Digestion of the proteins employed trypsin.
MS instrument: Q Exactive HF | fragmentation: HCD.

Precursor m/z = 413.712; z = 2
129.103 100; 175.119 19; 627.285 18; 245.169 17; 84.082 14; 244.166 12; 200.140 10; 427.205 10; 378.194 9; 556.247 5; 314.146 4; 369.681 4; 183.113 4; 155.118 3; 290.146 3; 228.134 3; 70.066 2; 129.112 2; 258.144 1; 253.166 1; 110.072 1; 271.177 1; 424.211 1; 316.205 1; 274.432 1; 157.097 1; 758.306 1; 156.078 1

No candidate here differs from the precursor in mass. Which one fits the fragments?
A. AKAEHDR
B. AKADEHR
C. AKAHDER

Answer: A, AKAEHDR. How many b and y ions match? 9 for A, 7 for B and 7 for C.

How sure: 0.99
Peak labels: 175.119 (y1), 627.285 (y5), 84.082 (immonium K-17), 200.140 (b2), 427.205 (y3), 378.194 (y6^2+), 556.247 (y4), 314.146 (y5^2+), 369.681 (y6-17^2+), 183.113 (b2-17), 290.146 (y2), 129.112 (immonium R), 253.166 (b3-18), 110.072 (immonium H), 271.177 (b3)